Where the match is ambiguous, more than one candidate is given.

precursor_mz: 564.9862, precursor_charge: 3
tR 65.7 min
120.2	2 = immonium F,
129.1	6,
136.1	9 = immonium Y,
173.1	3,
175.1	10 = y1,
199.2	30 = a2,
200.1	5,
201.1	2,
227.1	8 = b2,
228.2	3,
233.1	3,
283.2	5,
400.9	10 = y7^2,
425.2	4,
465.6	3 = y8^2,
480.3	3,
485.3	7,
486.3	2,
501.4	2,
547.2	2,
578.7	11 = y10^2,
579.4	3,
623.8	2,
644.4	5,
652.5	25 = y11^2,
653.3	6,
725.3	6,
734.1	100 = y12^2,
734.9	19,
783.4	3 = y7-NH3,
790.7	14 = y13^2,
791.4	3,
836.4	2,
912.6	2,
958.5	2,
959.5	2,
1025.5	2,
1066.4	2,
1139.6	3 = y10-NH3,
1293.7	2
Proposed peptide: LIYFNLEGRGEILR (0.99)
Mods: none; Formula: C78H125N21O21; Theoretical neutral mass: 1691.9359 Da; Precursor error: +0.5 ppm; Explained intensity: 69%; Bonds covered: 7 of 13; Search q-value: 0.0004; Observed mass: 1691.937 Da; Order not shown by the fragments: N5-L6, G8-L13

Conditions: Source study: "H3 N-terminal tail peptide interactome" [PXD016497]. Sample origin: Xenopus laevis. Recorded for this sample: material: egg extract; extract: biotinylated H3.3 N-terminal tail peptide pull-down, streptavidin beads. enzyme=trypsin. Acquired on Orbitrap Fusion with HCD. The fragment scans are low resolution (about ±0.5 m/z).